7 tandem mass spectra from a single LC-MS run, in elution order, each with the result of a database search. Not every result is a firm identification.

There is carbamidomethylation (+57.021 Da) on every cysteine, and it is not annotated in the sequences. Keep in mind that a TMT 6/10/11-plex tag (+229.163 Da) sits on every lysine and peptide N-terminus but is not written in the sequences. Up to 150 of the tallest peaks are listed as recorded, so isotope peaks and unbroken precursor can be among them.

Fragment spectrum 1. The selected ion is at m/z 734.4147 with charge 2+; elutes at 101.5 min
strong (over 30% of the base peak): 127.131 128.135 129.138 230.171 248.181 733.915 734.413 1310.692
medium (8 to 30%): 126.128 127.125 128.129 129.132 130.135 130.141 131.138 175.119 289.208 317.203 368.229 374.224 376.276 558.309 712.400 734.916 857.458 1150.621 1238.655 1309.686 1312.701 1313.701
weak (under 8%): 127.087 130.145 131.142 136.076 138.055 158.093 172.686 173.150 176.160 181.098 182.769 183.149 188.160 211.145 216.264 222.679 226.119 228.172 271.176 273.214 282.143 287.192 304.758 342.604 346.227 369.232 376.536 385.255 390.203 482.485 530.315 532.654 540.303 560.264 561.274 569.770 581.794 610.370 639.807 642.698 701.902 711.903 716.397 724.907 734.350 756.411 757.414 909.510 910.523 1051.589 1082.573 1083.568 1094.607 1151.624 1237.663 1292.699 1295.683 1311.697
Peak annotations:
175.119	y1
385.255	y3
610.370	y5
909.510	y8
1150.621	y11
317.203	b1
374.224	b2
558.309	b4
756.411	b6
857.458	b7
1082.573	b9
1292.699	b11
158.093	y1-17
271.176	y2-17
368.229	y3-17
540.303	b4-18
289.208	a1
346.227	a2
530.315	a4
724.907	precursor-18(2+)
733.915	precursor(2+)
282.143	int(PSP)
230.171	intact tag
126.128	reporter ion
127.125	reporter ion
127.131	reporter ion
128.129	reporter ion
128.135	reporter ion
129.132	reporter ion
129.138	reporter ion
130.135	reporter ion
130.141	reporter ion
130.145	reporter ion
131.138	reporter ion
131.142	reporter ion
369.232	y3-17 M+1
734.413	precursor(2+) M+1
734.916	precursor(2+) M+2
757.414	b6 M+1
1083.568	b9 M+1
1151.624	y11 M+1
Putative peptide: SGPSPTTPQPLR with an M+1 precursor
Posterior probability: 99%
Share of listed intensity explained: 70% | Taxon: Homo sapiens

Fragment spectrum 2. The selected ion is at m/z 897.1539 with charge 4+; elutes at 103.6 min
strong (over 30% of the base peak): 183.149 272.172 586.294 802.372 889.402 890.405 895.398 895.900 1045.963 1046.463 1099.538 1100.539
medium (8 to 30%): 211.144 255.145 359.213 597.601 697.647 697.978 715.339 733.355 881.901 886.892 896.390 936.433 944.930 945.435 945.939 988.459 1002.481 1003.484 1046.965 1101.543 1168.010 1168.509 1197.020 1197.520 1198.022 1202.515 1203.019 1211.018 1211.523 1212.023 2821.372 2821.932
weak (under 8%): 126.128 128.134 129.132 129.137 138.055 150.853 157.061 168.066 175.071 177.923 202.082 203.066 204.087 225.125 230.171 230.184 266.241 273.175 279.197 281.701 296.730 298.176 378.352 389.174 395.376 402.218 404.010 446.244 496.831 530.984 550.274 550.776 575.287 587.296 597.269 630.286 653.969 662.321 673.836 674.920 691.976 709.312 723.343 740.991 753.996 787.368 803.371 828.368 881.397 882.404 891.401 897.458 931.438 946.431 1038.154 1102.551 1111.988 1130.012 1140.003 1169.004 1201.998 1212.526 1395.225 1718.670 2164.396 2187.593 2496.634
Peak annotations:
272.172	y2
586.294	y5
715.339	y6
802.372	y7
889.402	y8
1002.481	y9
1099.538	y10
550.274	y10(2+)
359.213	b1
446.244	b2
575.287	b3
662.321	b4
733.355	b5
255.145	y2-17
202.082	int(GGS)
298.176	int(SPI)
230.171	intact tag
126.128	reporter ion
128.134	reporter ion
129.132	reporter ion
129.137	reporter ion
273.175	y2 M+1
550.776	y10(2+) M+1
587.296	y5 M+1
803.371	y7 M+1
890.405	y8 M+1
891.401	y8 M+2
1003.484	y9 M+1
1100.539	y10 M+1
1101.543	y10 M+2
1102.551	y10 M+3
Putative peptide: ESESALM[Oxidation]EDRDESEVSDEGGSPISSEGQEPR with an M+2 precursor
Posterior probability: 90%
Share of listed intensity explained: 39% | Taxon: Homo sapiens

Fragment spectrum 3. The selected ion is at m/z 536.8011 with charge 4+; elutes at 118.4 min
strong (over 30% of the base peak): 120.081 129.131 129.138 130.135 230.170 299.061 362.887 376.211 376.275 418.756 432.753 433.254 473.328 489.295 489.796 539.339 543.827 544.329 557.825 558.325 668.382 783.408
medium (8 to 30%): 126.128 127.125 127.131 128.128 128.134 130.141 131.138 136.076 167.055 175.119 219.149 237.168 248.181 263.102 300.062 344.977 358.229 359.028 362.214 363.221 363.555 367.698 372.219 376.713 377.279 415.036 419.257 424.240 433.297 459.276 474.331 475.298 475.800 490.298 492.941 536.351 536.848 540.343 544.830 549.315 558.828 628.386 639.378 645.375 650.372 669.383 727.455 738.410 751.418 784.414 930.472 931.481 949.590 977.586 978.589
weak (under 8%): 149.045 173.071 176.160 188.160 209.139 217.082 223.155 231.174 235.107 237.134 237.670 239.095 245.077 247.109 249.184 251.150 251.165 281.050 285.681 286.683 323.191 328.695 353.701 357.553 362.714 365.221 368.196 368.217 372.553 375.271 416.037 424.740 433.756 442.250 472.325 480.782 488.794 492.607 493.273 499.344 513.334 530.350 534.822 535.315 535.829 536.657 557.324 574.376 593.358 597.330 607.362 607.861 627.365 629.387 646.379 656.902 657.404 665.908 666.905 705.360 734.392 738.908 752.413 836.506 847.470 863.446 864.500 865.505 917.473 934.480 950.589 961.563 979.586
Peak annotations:
376.275	y1
539.339	y2
668.382	y3
783.408	y4
930.472	y5
751.418	b4
376.211	b4(2+)
864.500	b5
432.753	b5(2+)
977.586	b6
489.295	b6(2+)
557.825	b7(2+)
372.219	b7(3+)
607.362	b8(2+)
738.410	b10(2+)
492.607	b10(3+)
650.372	y3-18
597.330	b3-17
734.392	b4-17
367.698	b4-17(2+)
847.470	b5-17
424.240	b5-17(2+)
480.782	b6-17(2+)
549.315	b7-17(2+)
836.506	a5
949.590	a6
209.139	int(HV-28)
217.082	int(DE-28)
223.155	int(HL-28)
235.107	int(FD-28)
237.134	int(HV)
245.077	int(DE)
251.150	int(HL)
263.102	int(FD)
120.081	imm(F)
136.076	imm(Y)
230.170	intact tag
126.128	reporter ion
127.125	reporter ion
127.131	reporter ion
128.128	reporter ion
128.134	reporter ion
129.131	reporter ion
129.138	reporter ion
130.135	reporter ion
130.141	reporter ion
131.138	reporter ion
231.174	intact tag M+1
368.196	b4-17(2+) M+1
372.553	b7(3+) M+1
376.713	b4(2+) M+1
377.279	y1 M+1
424.740	b5-17(2+) M+1
433.254	b5(2+) M+1
433.756	b5(2+) M+2
489.796	b6(2+) M+1
490.298	b6(2+) M+2
492.941	b10(3+) M+1
493.273	b10(3+) M+2
540.343	y2 M+1
558.325	b7(2+) M+1
558.828	b7(2+) M+2
607.861	b8(2+) M+1
669.383	y3 M+1
738.908	b10(2+) M+1
784.414	y4 M+1
865.505	b5 M+1
931.481	y5 M+1
950.589	a6 M+1
978.589	b6 M+1
979.586	b6 M+2
Putative peptide: NRNHLLHVFDEYK with an M+1 precursor
Posterior probability: 99%
Share of listed intensity explained: 64% | Taxon: Homo sapiens

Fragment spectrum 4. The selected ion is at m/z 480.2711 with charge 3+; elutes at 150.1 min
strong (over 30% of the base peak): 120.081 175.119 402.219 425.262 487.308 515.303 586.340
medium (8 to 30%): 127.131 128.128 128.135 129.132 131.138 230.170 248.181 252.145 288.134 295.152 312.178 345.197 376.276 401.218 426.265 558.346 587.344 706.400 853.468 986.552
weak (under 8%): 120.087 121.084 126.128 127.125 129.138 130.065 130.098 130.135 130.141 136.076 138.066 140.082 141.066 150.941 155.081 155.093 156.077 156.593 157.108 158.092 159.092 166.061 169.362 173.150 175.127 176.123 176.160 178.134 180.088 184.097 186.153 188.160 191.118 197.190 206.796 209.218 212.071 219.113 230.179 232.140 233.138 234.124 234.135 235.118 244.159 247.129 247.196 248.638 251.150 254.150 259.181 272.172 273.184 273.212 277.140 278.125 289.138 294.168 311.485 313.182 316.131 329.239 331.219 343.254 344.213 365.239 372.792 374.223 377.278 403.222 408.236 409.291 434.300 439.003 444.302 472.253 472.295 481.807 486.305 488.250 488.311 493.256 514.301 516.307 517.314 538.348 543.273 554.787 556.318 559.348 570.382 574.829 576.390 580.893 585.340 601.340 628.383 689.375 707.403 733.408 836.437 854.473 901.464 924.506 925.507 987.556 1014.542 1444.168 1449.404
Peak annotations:
175.119	y1
312.178	y2
156.593	y2(2+)
425.262	y3
538.348	y4
706.400	y6
853.468	y7
924.506	y8
345.197	b1
402.219	b2
515.303	b3
586.340	b4
733.408	b5
901.464	b7
1014.542	b8
157.108	y1-18
158.092	y1-17
294.168	y2-18
295.152	y2-17
408.236	y3-17
689.375	y6-17
836.437	y7-17
374.223	a2
487.308	a3
558.346	a4
986.552	a8
191.118	int(AF-28)
219.113	int(AF)
251.150	int(IH)
316.131	int(AFN[Ammonia-loss])
120.081	imm(F)
230.170	intact tag
126.128	reporter ion
127.125	reporter ion
127.131	reporter ion
128.128	reporter ion
128.135	reporter ion
129.132	reporter ion
129.138	reporter ion
130.135	reporter ion
130.141	reporter ion
131.138	reporter ion
121.084	imm(F) M+1
176.123	y1 M+1
313.182	y2 M+1
403.222	b2 M+1
426.265	y3 M+1
488.311	a3 M+1
516.307	b3 M+1
517.314	b3 M+2
559.348	a4 M+1
587.344	b4 M+1
707.403	y6 M+1
854.473	y7 M+1
925.507	y8 M+1
987.556	a8 M+1
Putative peptide: DGLAFN[Ammonia-loss]ALIHR
Posterior probability: 75%

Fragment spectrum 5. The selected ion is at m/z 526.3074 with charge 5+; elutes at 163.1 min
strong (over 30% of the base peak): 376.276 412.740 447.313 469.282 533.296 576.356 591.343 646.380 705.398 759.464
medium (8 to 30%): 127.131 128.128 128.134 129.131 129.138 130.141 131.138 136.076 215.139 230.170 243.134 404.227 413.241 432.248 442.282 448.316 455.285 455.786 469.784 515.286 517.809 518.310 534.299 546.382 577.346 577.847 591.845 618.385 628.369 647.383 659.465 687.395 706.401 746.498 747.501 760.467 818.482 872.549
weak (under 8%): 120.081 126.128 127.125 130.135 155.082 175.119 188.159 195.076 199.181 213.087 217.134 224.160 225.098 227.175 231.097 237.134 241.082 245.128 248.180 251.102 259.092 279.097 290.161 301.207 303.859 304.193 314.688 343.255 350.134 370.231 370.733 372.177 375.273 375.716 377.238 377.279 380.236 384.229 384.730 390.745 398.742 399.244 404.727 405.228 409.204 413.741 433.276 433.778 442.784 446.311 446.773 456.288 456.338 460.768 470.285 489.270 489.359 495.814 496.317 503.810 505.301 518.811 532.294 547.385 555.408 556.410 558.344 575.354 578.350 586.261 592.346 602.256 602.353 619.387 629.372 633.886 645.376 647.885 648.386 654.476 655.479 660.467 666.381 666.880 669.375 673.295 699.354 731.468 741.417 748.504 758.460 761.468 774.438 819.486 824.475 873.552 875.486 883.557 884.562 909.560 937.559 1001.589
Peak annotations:
376.276	y1
489.359	y2
546.382	y3
659.465	y4
746.498	y5
883.557	y6
442.282	y6(2+)
666.381	y10(2+)
384.229	b4(2+)
824.475	b5
412.740	b5(2+)
937.559	b6
469.282	b6(2+)
517.809	b7(2+)
591.343	b8(2+)
433.276	y6-18(2+)
375.716	b4-17(2+)
404.227	b5-17(2+)
460.768	b6-17(2+)
909.560	a6
350.134	int(ADY)
120.081	imm(F)
136.076	imm(Y)
230.170	intact tag
126.128	reporter ion
127.125	reporter ion
127.131	reporter ion
128.128	reporter ion
128.134	reporter ion
129.131	reporter ion
129.138	reporter ion
130.135	reporter ion
130.141	reporter ion
131.138	reporter ion
377.279	y1 M+1
384.730	b4(2+) M+1
404.727	b5-17(2+) M+1
405.228	b5-17(2+) M+2
413.241	b5(2+) M+1
413.741	b5(2+) M+2
433.778	y6-18(2+) M+1
442.784	y6(2+) M+1
469.784	b6(2+) M+1
470.285	b6(2+) M+2
518.310	b7(2+) M+1
518.811	b7(2+) M+2
547.385	y3 M+1
591.845	b8(2+) M+1
592.346	b8(2+) M+2
660.467	y4 M+1
666.880	y10(2+) M+1
747.501	y5 M+1
748.504	y5 M+2
884.562	y6 M+1
Putative peptide: RFPHGIPFLADYVHSLGLK with an M+2 precursor
Posterior probability: 95%
Share of listed intensity explained: 40% | Taxon: Homo sapiens

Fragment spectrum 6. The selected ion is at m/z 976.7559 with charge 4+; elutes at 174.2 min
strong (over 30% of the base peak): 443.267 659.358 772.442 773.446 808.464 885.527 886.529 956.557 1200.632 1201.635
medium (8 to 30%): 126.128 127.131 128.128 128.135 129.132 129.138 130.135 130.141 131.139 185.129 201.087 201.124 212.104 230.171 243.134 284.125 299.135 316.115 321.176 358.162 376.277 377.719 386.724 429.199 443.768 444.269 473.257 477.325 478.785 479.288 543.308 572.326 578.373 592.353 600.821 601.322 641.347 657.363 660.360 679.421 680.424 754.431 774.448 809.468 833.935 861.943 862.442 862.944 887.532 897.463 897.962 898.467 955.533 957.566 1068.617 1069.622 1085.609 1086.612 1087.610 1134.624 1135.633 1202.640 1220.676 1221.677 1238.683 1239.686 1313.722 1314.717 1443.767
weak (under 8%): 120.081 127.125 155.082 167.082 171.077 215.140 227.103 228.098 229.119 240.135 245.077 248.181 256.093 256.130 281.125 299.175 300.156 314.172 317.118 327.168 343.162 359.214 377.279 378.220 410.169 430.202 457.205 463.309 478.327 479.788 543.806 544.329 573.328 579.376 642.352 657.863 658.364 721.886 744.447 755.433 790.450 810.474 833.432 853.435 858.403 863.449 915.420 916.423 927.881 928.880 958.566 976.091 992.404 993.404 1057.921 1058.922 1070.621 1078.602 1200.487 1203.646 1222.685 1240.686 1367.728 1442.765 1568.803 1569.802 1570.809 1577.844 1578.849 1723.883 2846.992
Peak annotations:
376.277	y1
477.325	y2
578.373	y3
679.421	y4
808.464	y5
955.533	y6
1068.617	y7
359.214	b1
473.257	b2
572.326	b3
659.358	b4
772.442	b5
885.527	b6
956.557	b7
1085.609	b8
1200.632	b9
1313.722	b10
1442.765	b11
790.450	y5-18
1238.683	y9-64
1367.728	y10-64
641.347	b4-18
754.431	b5-18
1568.803	b13-18
544.329	a3
744.447	a5
155.082	int(GP)
185.129	int(LA)
201.087	int(AE)
201.124	int(SI)
212.104	int(PN)
215.140	int(LE-28)
229.119	int(DL)
243.134	int(LE)
245.077	int(ED)
281.125	int(PNS-18)
299.135	int(PNS)
300.156	int(LEG)
314.172	int(LAE)
316.115	int(AED)
358.162	int(EDL)
429.199	int(LAED)
120.081	imm(F)
230.171	intact tag
126.128	reporter ion
127.125	reporter ion
127.131	reporter ion
128.128	reporter ion
128.135	reporter ion
129.132	reporter ion
129.138	reporter ion
130.135	reporter ion
130.141	reporter ion
131.139	reporter ion
317.118	int(AED) M+1
377.279	y1 M+1
430.202	int(LAED) M+1
478.327	y2 M+1
573.328	b3 M+1
579.376	y3 M+1
642.352	b4-18 M+1
660.360	b4 M+1
680.424	y4 M+1
755.433	b5-18 M+1
773.446	b5 M+1
774.448	b5 M+2
809.468	y5 M+1
810.474	y5 M+2
886.529	b6 M+1
887.532	b6 M+2
957.566	b7 M+1
958.566	b7 M+2
1069.622	y7 M+1
1070.621	y7 M+2
1086.612	b8 M+1
1087.610	b8 M+2
1201.635	b9 M+1
1202.640	b9 M+2
1203.646	b9 M+3
1239.686	y9-64 M+1
1240.686	y9-64 M+2
1314.717	b10 M+1
1443.767	b11 M+1
1569.802	b13-18 M+1
1570.809	b13-18 M+2
Putative peptide: ENVSILAEDLEGSLASSVAGPNSESM[Oxidation]IFETTTK with an M+3 precursor
Posterior probability: 75%
Could also be: ENVSILAEDLEGSLASSVAGP[Oxidation]NSESMIFETTTK with an M+3 precursor, probability 10%
Taxon: Homo sapiens

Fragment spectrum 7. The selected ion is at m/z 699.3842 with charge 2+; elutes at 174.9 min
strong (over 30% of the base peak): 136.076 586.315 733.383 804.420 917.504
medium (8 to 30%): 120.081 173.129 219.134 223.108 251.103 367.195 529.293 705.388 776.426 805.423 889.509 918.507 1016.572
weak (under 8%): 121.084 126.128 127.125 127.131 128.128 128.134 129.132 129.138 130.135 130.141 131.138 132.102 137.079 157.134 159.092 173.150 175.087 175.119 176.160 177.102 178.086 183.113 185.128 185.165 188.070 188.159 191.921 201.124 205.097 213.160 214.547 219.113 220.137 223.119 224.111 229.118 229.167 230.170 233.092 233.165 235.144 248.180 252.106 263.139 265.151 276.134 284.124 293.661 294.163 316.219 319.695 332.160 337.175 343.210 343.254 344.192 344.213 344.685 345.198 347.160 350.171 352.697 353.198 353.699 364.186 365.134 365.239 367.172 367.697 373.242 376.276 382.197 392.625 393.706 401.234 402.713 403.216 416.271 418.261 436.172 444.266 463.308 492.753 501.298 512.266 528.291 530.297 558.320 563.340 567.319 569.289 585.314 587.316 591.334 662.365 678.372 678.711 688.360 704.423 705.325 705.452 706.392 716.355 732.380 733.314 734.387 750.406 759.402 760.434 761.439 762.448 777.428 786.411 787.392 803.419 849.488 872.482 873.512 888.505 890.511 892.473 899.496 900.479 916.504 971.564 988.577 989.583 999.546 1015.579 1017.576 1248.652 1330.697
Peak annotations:
132.102	y1
219.134	y2
382.197	y3
344.213	b1
401.234	b2
529.293	b3
586.315	b4
733.383	b5
804.420	b6
917.504	b7
1016.572	b8
201.124	y2-18
364.186	y3-18
512.266	b3-17
569.289	b4-17
716.355	b5-17
786.411	b6-18
787.392	b6-17
899.496	b7-18
900.479	b7-17
999.546	b8-17
1248.652	b10-18
316.219	a1
373.242	a2
501.298	a3
558.320	a4
705.388	a5
776.426	a6
889.509	a7
988.577	a8
157.134	int(AL-28)
177.102	int(GF-28)
185.128	int(AL)
185.165	int(LV-28)
205.097	int(GF)
213.160	int(LV)
219.113	int(FA)
223.108	int(YS-28)
233.092	int(YS-18)
235.144	int(VY-28)
251.103	int(YS)
263.139	int(VY)
276.134	int(GFA)
332.160	int(VYS-18)
350.171	int(VYS)
120.081	imm(F)
136.076	imm(Y)
230.170	intact tag
126.128	reporter ion
127.125	reporter ion
127.131	reporter ion
128.128	reporter ion
128.134	reporter ion
129.132	reporter ion
129.138	reporter ion
130.135	reporter ion
130.141	reporter ion
131.138	reporter ion
121.084	imm(F) M+1
137.079	imm(Y) M+1
220.137	y2 M+1
224.111	int(YS-28) M+1
252.106	int(YS) M+1
530.297	b3 M+1
587.316	b4 M+1
706.392	a5 M+1
734.387	b5 M+1
777.428	a6 M+1
805.423	b6 M+1
890.511	a7 M+1
918.507	b7 M+1
989.583	a8 M+1
1017.576	b8 M+1
Putative peptide: NGQGFALVYSI
Posterior probability: 99%
Share of listed intensity explained: 84%

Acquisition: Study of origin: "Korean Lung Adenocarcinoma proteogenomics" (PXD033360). The sample was taken from Homo sapiens. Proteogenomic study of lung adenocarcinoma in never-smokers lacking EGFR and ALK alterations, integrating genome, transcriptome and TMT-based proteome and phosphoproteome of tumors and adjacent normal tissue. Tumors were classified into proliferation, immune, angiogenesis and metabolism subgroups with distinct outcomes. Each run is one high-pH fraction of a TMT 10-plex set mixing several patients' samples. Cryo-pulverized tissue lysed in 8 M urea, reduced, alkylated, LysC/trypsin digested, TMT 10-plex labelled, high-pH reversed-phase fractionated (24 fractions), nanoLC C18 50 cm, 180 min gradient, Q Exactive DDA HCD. The sample: material: lung tissue; clinical group: never-smoker lung adenocarcinoma without EGFR or ALK alteration; extract: tryptic peptides, high-pH reversed-phase fraction, global proteome; fraction: 7. Peptides were produced with trypsin as the protease. Which instrument and fragmentation? Q Exactive and HCD.